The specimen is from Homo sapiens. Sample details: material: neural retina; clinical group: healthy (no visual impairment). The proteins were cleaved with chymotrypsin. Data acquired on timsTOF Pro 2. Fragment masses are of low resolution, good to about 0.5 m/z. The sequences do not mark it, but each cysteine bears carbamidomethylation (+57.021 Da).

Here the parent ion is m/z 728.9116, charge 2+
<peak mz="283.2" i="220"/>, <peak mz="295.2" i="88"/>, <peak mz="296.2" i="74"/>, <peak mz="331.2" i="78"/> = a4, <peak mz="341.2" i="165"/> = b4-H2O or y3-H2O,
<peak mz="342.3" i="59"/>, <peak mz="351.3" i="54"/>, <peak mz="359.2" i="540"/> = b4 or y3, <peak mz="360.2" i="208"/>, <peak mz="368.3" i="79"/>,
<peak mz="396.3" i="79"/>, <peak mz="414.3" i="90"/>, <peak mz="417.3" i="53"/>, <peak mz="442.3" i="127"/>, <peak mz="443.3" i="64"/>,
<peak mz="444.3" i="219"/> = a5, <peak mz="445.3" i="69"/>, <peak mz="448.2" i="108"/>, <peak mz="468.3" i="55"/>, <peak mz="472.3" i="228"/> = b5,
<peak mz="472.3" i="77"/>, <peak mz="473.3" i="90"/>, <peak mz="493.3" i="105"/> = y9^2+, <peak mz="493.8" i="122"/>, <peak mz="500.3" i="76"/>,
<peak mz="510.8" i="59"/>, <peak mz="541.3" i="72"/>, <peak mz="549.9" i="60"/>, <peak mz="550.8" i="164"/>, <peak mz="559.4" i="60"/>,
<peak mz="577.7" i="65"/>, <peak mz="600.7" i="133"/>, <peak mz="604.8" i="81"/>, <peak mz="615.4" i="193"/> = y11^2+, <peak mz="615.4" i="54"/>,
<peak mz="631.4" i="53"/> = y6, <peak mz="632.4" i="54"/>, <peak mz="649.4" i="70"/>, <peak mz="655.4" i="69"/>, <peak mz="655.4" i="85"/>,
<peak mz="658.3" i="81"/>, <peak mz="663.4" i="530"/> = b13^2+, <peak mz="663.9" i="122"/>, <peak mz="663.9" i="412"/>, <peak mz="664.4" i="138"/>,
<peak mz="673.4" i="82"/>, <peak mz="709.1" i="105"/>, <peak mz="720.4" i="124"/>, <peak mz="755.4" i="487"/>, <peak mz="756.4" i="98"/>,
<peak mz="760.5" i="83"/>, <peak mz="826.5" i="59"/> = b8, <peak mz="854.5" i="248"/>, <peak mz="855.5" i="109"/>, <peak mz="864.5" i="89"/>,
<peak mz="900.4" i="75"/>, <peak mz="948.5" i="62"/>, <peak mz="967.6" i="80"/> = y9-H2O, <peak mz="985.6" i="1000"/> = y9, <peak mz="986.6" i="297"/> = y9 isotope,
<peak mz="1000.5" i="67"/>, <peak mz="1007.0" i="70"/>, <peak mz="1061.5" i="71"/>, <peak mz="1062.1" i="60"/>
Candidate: GGIMLPEKSQGKVL
Posterior probability: 98%
Calculated mass: 1455.8119 Da | Precursor mass error: -2.3 ppm | Bonds covered: 4 of 13 | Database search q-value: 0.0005 | Protein's organism: Homo sapiens | Specificity: one end was not made by the enzyme